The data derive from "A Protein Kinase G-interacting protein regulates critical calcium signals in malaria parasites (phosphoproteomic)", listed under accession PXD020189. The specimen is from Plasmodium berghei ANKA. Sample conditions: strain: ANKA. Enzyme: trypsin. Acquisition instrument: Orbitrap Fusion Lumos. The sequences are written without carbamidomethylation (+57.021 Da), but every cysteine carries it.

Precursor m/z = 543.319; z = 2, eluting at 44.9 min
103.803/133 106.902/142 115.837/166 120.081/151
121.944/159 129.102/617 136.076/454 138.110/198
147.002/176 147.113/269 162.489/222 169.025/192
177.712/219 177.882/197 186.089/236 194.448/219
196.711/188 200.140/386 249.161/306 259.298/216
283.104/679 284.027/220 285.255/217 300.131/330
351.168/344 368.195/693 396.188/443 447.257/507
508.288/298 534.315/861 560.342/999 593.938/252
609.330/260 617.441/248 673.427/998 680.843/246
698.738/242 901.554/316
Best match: QGNIIISNVK - 0.99
Intensity explained: 48% | Species: Plasmodium berghei | Precursor neutral mass: 1084.623 Da
Peaks accounted for: 129.102 is y1-H2O; 147.113 is y1; 186.089 is b2; 283.104 is b3-NH3; 300.131 is b3; 396.188 is b4-NH3; 447.257 is y4; 508.288 is b5-H2O; 534.315 is p-H2O 2+; 560.342 is y5; 673.427 is y6